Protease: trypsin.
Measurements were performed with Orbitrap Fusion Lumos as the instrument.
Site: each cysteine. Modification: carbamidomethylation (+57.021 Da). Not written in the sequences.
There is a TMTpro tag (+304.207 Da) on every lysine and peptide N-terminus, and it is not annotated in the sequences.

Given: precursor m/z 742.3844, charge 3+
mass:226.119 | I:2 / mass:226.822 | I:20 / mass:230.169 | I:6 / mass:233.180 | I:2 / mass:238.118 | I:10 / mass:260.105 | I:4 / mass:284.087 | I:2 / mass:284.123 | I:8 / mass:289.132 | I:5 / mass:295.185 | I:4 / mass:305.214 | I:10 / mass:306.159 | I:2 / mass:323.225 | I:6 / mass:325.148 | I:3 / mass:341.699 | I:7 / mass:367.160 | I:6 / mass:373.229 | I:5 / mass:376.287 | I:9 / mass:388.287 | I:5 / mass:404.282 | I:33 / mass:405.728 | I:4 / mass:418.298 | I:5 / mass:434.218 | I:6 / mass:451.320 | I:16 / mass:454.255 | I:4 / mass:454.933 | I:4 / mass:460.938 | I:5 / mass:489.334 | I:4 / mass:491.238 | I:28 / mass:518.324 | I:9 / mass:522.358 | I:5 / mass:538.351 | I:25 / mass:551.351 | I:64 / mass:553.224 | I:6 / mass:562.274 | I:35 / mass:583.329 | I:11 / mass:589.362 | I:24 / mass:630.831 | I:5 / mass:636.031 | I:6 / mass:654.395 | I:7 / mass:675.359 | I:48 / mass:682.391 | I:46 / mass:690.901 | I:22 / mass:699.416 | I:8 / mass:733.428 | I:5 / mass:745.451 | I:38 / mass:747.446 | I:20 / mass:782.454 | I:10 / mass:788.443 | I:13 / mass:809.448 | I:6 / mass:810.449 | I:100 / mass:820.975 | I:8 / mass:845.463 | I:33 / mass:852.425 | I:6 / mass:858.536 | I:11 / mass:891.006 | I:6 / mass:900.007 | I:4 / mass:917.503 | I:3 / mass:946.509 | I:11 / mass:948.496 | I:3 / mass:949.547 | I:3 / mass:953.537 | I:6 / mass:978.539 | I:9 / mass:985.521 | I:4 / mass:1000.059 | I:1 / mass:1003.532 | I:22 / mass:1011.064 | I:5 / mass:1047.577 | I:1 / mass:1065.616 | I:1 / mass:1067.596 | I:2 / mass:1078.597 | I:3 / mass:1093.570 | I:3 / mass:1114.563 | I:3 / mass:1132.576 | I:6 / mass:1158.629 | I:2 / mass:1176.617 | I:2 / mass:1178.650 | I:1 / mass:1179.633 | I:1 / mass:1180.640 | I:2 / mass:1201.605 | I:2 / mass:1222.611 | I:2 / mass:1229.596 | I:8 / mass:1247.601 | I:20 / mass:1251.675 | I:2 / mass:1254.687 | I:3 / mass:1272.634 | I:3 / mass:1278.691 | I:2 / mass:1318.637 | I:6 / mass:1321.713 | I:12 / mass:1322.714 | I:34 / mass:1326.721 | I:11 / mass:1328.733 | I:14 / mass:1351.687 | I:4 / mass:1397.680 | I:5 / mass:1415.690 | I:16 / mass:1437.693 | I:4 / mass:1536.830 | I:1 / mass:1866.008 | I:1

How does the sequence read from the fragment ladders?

Precursor record: m/z 742.3844 | charge 3+ | neutral mass 2224.131 Da.

y series, read from the C-terminus, beginning at water plus a proton (19.018):
y2 306.159: +287.141 = perhaps M + R, or T + W (order unknown)
y? 434.218: +128.059 = perhaps Q, or A + G (order unknown)
y? 491.238: +57.020 = G
y? 562.274: +71.036 = A
y? 675.359: +113.085 = L/I
y? 788.443: +113.084 = L/I
y? 845.463: +57.020 = G
y? 946.509: +101.046 = T
y? 1003.532: +57.023 = G
y? 1132.576: +129.044 = E
y? 1247.601: +115.025 = possibly D
y? 1318.637: +71.036 = A
y? 1415.690: +97.053 = P
Difference between MH+ and the last y ion: 809.45 = an unresolved gap

b series | from N-terminus | start H+ (1.007):
b1 404.282: +403.275 = V with the terminal +304.21
b2 551.351: +147.069 = F
b3 682.391: +131.040 = M
b4 810.449: +128.058 = Q
b6 978.539: +168.090 = perhaps A + P (order unknown)
b7 1093.570: +115.031 = possibly D
b8 1222.611: +129.041 = E
b? 1437.693: +215.082 = perhaps N + T, or Q + S (order unknown)

Combined: VFMQPA(115.031 Da)EGTGLLAG(128.059 Da)(287.141 Da). These steps give only the mass of each gap. Leu and Ile weigh the same, so both are written L.

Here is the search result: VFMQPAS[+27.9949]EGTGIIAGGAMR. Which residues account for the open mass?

115.031: S[+27.9949], 115.027 by calculation
128.059: GA, 128.059 by calculation
287.141: MR, 287.142 by calculation
Its calculated mass is 2224.130 Da, and the precursor gives 2224.131.

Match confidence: 0.90
Assigned peaks: int. QP at 226.119 | int. MQ at 260.105 | int. PAS[+27.9949] at 284.123 | y2-NH3 at 289.132 | tag ion at 305.214 | y2 at 306.159 | a1 at 376.287 | b1 at 404.282 | y4 at 434.218 | y5 at 491.238 | b2 at 551.351 | y6 at 562.274 | a3 at 654.395 | y7 at 675.359 | b3 at 682.391 | a4 at 782.454 | y8 at 788.443 | b4 at 810.449 | y9 at 845.463 | y10 at 946.509 | b6 at 978.539 | y11-H2O at 985.521 | y11 at 1003.532 | b7 at 1093.570 | y12-H2O at 1114.563 | y12 at 1132.576 | b8 at 1222.611 | y13-H2O at 1229.596 | y13 at 1247.601 | y14 at 1318.637 | y15-H2O at 1397.680 | y15 at 1415.690 | b11 at 1437.693